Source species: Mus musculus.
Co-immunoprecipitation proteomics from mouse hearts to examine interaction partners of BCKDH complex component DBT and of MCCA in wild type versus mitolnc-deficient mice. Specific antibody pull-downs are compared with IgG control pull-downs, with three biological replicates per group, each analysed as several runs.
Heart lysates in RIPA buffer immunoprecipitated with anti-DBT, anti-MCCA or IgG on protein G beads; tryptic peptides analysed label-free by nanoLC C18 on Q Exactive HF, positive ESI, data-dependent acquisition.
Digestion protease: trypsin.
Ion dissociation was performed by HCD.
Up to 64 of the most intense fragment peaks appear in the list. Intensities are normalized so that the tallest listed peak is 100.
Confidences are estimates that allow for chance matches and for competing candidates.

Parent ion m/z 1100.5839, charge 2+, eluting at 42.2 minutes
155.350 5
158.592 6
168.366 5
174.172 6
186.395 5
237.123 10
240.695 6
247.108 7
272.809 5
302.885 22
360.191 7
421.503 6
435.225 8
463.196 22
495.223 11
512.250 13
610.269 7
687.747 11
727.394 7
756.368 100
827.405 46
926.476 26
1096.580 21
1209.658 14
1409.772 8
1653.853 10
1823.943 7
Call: YTIGLNESLLGIVAPFW(+31.99)FK (40%) / something else (60%)
Measured neutral mass: 2199.153 Da
Marked peaks: 237.12: a2 | 247.11: b2-H2O | 360.19: b3-H2O | 435.23: b4 | 463.20: internal-PFW(+31.99) | 495.22: y3-NH3 | 512.25: y3 | 610.27: internal-PFW(+31.99)F | 756.37: y5 | 827.41: y6 | 926.48: y7 | 1096.58: y9 | 1209.66: y10 | 1409.77: y12